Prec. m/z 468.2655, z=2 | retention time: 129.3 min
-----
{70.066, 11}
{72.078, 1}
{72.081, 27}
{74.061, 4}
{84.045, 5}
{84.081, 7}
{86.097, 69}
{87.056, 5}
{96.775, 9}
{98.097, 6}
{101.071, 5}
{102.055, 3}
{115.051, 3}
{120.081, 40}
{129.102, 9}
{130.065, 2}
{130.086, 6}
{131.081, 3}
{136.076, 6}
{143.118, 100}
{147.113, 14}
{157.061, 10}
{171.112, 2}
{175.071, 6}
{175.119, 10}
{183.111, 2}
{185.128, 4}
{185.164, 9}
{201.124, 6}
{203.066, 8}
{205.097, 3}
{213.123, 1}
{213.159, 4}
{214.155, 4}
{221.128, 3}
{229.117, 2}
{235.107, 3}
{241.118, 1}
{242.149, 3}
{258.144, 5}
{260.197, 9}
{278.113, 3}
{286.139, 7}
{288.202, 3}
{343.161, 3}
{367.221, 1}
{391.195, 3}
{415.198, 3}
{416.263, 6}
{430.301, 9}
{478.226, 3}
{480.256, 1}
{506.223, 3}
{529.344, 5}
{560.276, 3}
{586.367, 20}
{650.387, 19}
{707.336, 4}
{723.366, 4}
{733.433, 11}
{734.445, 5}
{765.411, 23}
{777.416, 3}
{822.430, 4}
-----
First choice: (cam)-LDGYGLLK
P(correct): 85%
Elemental formula: C43H70N10O13
Intensity explained: 52%
Bond coverage: 6 of 7
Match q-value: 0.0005
Observed mass: 934.516 Da
Residues whose order the peaks leave open: G5-L6
Ion assignments:
mz,ion
84.081,Imm-K-NH3
86.097,Imm-L/I
129.102,y1-H2O
130.086,y1-NH3
136.076,Imm-Y
143.118,a1
147.113,y1
171.112,b1
258.144,a2
260.197,y2
278.113,internal GYG
286.139,b2
343.161,b3
391.195,internal GYGL
430.301,y4
478.226,a4
506.223,b4
650.387,y6
765.411,y7

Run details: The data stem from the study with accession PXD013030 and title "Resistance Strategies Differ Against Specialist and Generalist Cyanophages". Recorded for this sample: organism: Synechococcus; treatment: cyanophage infection. Protease: trypsin. Mass spectrometer Q Exactive, fragmentation HCD.